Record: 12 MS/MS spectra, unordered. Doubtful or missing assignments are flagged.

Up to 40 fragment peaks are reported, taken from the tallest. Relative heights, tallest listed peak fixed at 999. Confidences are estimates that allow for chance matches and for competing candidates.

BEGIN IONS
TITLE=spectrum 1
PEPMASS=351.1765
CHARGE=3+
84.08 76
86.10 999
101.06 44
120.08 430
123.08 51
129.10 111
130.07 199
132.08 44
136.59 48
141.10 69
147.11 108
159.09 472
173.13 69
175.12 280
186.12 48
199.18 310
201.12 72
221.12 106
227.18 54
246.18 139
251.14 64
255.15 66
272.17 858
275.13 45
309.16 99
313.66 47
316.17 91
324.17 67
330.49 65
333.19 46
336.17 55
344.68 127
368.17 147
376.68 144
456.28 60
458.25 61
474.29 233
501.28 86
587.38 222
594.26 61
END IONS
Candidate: FK[Carbamidomethyl]M[Oxidation]NWPR
Match probability: 35%
Next best: [Carbamidomethyl]-FKM[Oxidation]NWPR 15%
Fragment ions for the leading candidate: 272.17 y2, 159.09 immonium W, 120.08 immonium F, 175.12 y1, 221.12 y3-NH3²⁺, 316.17 b2-NH3, 255.15 y2-NH3, 458.25 y3, 594.26 b4, 136.59 y2²⁺, 333.19 b2

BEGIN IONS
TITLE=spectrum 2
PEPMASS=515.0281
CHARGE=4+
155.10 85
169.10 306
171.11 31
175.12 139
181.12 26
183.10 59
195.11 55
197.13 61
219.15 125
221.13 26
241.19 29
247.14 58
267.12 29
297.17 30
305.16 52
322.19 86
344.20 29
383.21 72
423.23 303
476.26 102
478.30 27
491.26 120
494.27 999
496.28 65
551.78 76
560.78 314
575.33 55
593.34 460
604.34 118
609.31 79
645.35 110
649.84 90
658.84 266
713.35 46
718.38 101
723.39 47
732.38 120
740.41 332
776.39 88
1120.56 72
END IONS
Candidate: KTNFLGDKESPVFVATFR isolated at M+1
Match probability: 99%
Modified residues: none
Elemental formula: C95H146N24O27
Calculated mass: 2055.0789 Da
Species: Xenopus laevis
Fragment ions: 494.27 y4, 593.34 y5, 740.41 y6, 560.78 b10²⁺, 423.23 y3, 658.84 b12²⁺, 175.12 y1, 219.15 VF-CO internal, 491.26 b4, 732.38 b13²⁺, 604.34 b5, 476.26 y4-H2O, 649.84 b12-H2O²⁺, 776.39 b7, 322.19 y2, 609.31 b11²⁺, 551.78 b10-H2O²⁺, 1120.56 b10, 197.13 PV internal, 247.14 VF internal, 575.33 y5-H2O, 305.16 y2-NH3, 723.39 y6-NH3, 171.11 LG internal, 297.17 y5²⁺, 344.20 b3

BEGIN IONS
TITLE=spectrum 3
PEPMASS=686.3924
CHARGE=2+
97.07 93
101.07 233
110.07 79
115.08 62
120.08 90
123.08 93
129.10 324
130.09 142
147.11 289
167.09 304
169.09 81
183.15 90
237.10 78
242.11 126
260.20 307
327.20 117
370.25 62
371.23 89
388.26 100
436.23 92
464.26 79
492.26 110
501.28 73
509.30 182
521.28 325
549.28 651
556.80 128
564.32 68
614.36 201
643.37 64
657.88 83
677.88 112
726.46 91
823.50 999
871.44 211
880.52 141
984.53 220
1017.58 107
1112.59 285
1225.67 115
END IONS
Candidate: SGPIH[Carbamidomethyl]PPQIQLK
Match probability: 75%
Fragment ions: 823.50 y7, 549.28 b5, 521.28 a5, 129.10 y1-H2O, 260.20 y2, 147.11 y1, 1112.59 b10, 984.53 b9, 871.44 b8, 614.36 y10²⁺, 509.30 y8²⁺, 130.09 y1-NH3, 556.80 b10²⁺, 242.11 b3, 1225.67 b11, 677.88 p-NH3²⁺, 1017.58 y8, 388.26 y3, 436.23 b8²⁺, 726.46 y6, 371.23 y3-NH3, 110.07 immonium H, 564.32 PPQIQ internal, 370.25 y3-H2O

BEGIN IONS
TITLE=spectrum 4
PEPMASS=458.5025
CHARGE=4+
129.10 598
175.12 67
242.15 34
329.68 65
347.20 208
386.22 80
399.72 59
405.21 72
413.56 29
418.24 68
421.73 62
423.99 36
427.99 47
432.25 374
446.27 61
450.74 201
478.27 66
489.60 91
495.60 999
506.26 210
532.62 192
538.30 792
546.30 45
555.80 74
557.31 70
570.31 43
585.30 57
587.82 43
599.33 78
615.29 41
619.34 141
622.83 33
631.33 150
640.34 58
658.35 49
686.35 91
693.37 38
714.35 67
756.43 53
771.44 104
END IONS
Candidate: LKGRDQGTVIM[Carbamidomethyl]EVTAR
Match probability: 30%
Next best: [Carbamidomethyl]-LKGRDQGTVIMEVTAR 5%
Fragment ions for the leading candidate: 495.60 b13³⁺, 347.20 y3, 631.33 y11²⁺, 557.31 y5-H2O, 175.12 y1, 478.27 b9²⁺, 446.27 y4, 693.37 b12²⁺

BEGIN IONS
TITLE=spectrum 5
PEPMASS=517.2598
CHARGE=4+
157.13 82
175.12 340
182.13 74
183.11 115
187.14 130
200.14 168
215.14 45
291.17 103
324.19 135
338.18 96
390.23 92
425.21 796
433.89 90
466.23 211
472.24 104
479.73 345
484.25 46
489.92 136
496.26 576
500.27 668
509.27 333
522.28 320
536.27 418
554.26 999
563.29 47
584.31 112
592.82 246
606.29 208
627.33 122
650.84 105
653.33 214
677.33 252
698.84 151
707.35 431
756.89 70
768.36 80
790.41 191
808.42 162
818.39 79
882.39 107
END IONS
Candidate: NKNAQHQHILNN[Deamidated]VESYR
Match probability: 80%
Next best: NKNAQHQHILN[Deamidated]NVESYR 15%
Fragment ions for the leading candidate: 554.26 y4, 425.21 y3, 707.35 b12²⁺, 536.27 b9²⁺, 479.73 b8²⁺, 175.12 y1, 592.82 b10²⁺, 653.33 y5, 698.84 b12-NH3²⁺, 584.31 b10-NH3²⁺, 882.39 y7, 338.18 y2, 756.89 b13²⁺

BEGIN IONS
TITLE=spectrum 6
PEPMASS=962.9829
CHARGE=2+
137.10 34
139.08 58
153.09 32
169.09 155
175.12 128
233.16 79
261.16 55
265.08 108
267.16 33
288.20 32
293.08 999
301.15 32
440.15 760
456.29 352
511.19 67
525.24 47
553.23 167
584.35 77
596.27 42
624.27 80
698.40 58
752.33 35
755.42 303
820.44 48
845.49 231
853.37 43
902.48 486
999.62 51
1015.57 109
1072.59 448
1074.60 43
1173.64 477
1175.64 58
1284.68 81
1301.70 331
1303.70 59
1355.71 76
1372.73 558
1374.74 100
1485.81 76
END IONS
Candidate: M[Dioxidation]EFIAQTGIFGNQPALR
Match probability: 85%
Modified residues: dioxidation on M1
Elemental formula: C85H133N23O26S
Calculated mass: 1923.9513 Da
Fragment ions: 293.08 b2, 440.15 b3, 1372.73 y13, 902.48 y8, 1173.64 y11, 1072.59 y10, 456.29 y4, 1301.70 y12, 755.42 y7, 553.23 b4, 175.12 y1, 1015.57 y9, 265.08 a2, 1284.68 y12-NH3, 624.27 b5, 233.16 FI-CO internal, 584.35 y5, 1355.71 y13-NH3, 1485.81 y14, 698.40 y6, 261.16 FI internal, 525.24 a4, 853.37 b7, 596.27 a5, 752.33 b6, 288.20 y2, 301.15 AQT internal

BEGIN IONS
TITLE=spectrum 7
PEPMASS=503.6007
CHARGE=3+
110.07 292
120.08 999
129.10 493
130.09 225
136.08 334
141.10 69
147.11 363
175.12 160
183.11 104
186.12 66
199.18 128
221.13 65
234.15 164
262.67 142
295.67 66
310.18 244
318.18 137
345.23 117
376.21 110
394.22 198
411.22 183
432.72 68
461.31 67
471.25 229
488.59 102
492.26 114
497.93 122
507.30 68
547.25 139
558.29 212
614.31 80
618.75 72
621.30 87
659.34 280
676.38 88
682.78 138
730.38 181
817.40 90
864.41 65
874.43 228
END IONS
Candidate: AKH[Carbamidomethyl]LQGSATFTYK
Match probability: 35%
Next best: [Carbamidomethyl]-AKHLQGSATFTYK 20%; AK[Carbamidomethyl]HLQGSATFTYK 15%
Fragment ions for the leading candidate: 120.08 immonium F, 129.10 y1-H2O, 147.11 y1, 136.08 immonium Y, 110.07 immonium H, 659.34 y5, 310.18 y2, 874.43 y8, 130.09 y1-NH3, 558.29 y4, 394.22 b3, 411.22 y3, 730.38 y6, 318.18 b5²⁺, 497.93 p-NH3³⁺, 376.21 b3-H2O, 183.11 b2-NH3, 817.40 y7, 507.30 b4

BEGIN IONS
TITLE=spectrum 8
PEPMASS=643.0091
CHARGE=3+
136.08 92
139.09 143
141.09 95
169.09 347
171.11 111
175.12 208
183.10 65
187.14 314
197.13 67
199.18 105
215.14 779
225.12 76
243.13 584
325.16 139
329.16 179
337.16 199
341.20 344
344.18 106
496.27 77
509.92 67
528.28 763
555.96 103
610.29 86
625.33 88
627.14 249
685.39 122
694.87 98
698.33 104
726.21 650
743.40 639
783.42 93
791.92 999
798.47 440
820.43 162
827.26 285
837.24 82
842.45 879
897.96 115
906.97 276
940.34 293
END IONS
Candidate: IETPPC[Carbamidomethyl]QREVELVTVR isolated at M+1
Match probability: 90%
Modified residues: carbamidomethylation on C6
Elemental formula: C82H140N24O27S
Calculated mass: 1925.0040 Da
Fragment ions: 791.92 y13²⁺, 842.45 y14²⁺, 215.14 a2, 528.28 y13³⁺, 743.40 y12²⁺, 243.13 b2, 798.47 y7-NH3, 906.97 y15²⁺, 175.12 y1, 897.96 y15-H2O²⁺, 344.18 b3, 694.87 y11²⁺, 225.12 b2-H2O

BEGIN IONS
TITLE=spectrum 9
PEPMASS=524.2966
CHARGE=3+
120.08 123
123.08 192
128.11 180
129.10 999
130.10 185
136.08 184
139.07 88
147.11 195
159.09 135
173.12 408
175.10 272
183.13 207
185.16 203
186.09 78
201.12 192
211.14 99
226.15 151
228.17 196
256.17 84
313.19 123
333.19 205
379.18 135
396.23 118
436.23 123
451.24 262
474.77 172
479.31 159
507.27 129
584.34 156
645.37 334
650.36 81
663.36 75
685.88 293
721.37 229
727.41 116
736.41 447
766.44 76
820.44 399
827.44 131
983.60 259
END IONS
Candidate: VTANW[Oxidation]PKIPSKWK
Match probability: 75%
Fragment ions: 129.10 y1-H2O, 736.41 y12²⁺, 645.37 y5, 685.88 y11²⁺, 983.60 y8, 333.19 y2, 147.11 y1, 201.12 b2, 584.34 y9-H2O²⁺, 159.09 immonium W, 313.19 PSK internal, 727.41 y12-H2O²⁺, 650.36 y10²⁺

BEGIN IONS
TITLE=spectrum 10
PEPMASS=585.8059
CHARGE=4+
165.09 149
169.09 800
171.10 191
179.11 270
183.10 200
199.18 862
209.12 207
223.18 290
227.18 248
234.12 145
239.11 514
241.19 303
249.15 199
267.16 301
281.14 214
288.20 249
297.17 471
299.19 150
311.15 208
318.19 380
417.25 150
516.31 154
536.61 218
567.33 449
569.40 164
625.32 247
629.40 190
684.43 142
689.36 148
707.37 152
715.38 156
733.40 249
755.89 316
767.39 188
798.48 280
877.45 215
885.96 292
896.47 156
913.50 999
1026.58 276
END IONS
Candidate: NFKIETPPFQQEN[Deamidated]HLVEIR
Match probability: 50%
Next best: NFKIETPPFQQ[Deamidated]ENHLVEIR 20%; NFKIETPPFQ[Deamidated]QENHLVEIR 15%
Fragment ions for the leading candidate: 755.89 y12²⁺, 288.20 y2, 733.40 b6, 625.32 y10-NH3²⁺, 536.61 y13³⁺, 629.40 y5, 715.38 b6-H2O, 516.31 y4, 707.37 y11²⁺, 417.25 y3, 234.12 a2

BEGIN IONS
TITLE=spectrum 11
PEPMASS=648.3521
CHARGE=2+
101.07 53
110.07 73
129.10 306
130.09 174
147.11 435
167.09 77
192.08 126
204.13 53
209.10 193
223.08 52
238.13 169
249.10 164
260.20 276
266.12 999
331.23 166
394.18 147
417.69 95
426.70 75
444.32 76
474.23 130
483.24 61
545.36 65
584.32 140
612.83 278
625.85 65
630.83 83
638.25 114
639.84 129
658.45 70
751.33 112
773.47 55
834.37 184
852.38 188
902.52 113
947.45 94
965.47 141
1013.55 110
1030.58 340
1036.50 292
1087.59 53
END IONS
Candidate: AH[Carbamidomethyl]QEDITLALK
Match probability: 65%
Next best: [Carbamidomethyl]-AHQEDITLALK 10%
Fragment ions for the leading candidate: 266.12 b2, 147.11 y1, 1030.58 y9, 129.10 y1-H2O, 1036.50 b9, 612.83 y10²⁺, 260.20 y2, 852.38 b7, 834.37 b7-H2O, 130.09 y1-NH3, 238.13 a2, 331.23 y3, 394.18 b3, 965.47 b8, 474.23 b8-H2O²⁺, 639.84 p-NH3²⁺, 638.25 b5, 902.52 y8, 751.33 b6, 1013.55 y9-NH3, 417.69 b7-H2O²⁺, 947.45 b8-H2O, 444.32 y4, 426.70 b7²⁺, 110.07 immonium H, 658.45 y6, 545.36 y5, 483.24 b8²⁺, 773.47 y7, 101.07 immonium Q

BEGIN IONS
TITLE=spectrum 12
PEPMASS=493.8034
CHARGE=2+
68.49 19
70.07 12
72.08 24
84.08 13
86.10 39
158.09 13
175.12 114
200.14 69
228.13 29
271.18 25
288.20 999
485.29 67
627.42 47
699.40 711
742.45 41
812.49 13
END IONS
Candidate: [Carbamidomethyl]-AVIKETLR
Match probability: 25%
Fragment ions: 288.20 y2, 699.40 b6, 175.12 y1, 200.14 a2, 485.29 p-NH3²⁺, 742.45 y6-NH3, 86.10 immonium L/I, 228.13 b2, 271.18 y2-NH3, 72.08 immonium V, 84.08 immonium K-NH3, 158.09 y1-NH3, 812.49 b7

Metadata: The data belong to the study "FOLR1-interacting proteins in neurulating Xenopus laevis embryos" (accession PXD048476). The specimen is from Xenopus laevis. The study asks how folate receptor 1 (FOLR1) acts during neural tube formation beyond its role in folate transport. FOLR1 was immunoprecipitated from lysates of neurulating Xenopus laevis embryos, and the co-precipitated proteins were identified by LC-MS/MS. Control immunoprecipitations used anti-GFP antibody or normal rabbit IgG. Proteins were proteolysed with trypsin. Note that the instrument was Q Exactive.